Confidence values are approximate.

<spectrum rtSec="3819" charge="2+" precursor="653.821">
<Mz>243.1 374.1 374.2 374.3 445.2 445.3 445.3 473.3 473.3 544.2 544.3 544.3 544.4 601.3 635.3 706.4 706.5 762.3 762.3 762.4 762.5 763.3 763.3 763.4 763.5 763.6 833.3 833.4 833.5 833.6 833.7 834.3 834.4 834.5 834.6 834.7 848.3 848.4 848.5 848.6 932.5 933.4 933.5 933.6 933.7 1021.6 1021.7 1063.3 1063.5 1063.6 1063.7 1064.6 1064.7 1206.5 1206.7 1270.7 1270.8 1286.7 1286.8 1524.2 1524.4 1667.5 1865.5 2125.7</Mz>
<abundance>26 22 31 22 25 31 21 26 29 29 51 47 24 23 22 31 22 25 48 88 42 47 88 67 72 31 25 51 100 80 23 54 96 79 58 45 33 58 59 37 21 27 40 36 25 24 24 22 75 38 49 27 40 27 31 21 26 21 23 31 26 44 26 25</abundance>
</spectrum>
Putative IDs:
1) LEMVAGN[+0.9840]AEIMK (tentative)
Peak assignments: 834.4 y8, 763.3 y7, 544.3 b5, 933.5 y9, 374.2 b3, 445.3 a4, 706.4 y6, 473.3 b4, 243.1 b2, 601.3 b6

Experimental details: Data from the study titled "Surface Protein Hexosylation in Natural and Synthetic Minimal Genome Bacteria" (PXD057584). The study's record names Mycoplasmoides genitalium G37 and Mycoplasma mycoides subsp. capri str. GM12. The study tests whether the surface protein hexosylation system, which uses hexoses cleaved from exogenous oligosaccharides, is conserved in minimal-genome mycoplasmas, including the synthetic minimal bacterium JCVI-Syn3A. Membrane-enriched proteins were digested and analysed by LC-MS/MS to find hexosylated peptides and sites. The sample: strain: JCVI-Syn3A; material: membrane-enriched cell fraction; genotype: synthetic minimal genome; medium: SP4 medium with 3 mg/mL maltose; time: stationary phase; extract: trypsin/Lys-C digest, C18 cleanup. The digestion used trypsin. Acquisition was done on LTQ Orbitrap Velos Pro. Fragment m/z values are accurate only to about 0.5.